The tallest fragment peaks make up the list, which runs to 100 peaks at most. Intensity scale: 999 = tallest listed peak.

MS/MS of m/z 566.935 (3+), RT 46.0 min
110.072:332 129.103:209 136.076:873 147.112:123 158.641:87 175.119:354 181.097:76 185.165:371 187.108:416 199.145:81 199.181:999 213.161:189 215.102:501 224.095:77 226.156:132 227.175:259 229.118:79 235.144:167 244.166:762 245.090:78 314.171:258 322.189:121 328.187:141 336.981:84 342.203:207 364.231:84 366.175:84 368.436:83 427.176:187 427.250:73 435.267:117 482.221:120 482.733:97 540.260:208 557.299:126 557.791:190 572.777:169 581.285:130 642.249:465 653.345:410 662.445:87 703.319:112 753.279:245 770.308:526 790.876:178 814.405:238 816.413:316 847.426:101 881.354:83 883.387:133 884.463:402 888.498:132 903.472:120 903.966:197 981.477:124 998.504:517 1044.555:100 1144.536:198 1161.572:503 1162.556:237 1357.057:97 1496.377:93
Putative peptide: SMHAIIYLQC[Carbamidomethyl]C[Carbamidomethyl]FR
Estimated confidence: 99%
PTMs: carbamidomethylation on C10 and carbamidomethylation on C11
Chemical formula: C74H115N21O19S3
Backbone bonds with an ion: 9 of 12
From protein: Unconventional myosin-Va (MYO5A, Q9Y4I1)
Taxon: Homo sapiens
Neutral mass: 1697.783 Da
Interpreted peaks: y1 = 175.119; y2 = 322.189; y3 = 482.221; y4 = 642.249; y5 = 770.308; y6 = 883.387; b4 = 427.176; b5 = 540.260; b6 = 653.345; b7 = 816.413; y5-NH3 = 753.279; imm(H) = 110.072; imm(Y) = 136.076

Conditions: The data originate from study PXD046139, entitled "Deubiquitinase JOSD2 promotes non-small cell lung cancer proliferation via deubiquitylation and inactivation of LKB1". The sample originates from Homo sapiens. The study asks how the deubiquitinase JOSD2 promotes non-small cell lung cancer growth, and it identifies LKB1 as a substrate whose kinase activity JOSD2 suppresses. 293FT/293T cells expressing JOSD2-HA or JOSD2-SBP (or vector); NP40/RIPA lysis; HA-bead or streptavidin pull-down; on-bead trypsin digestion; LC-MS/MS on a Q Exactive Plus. The sample: material: cell lysate affinity pull-down. The digest was prepared with trypsin. Instrument used: Q Exactive Plus. Fragmentation used: HCD.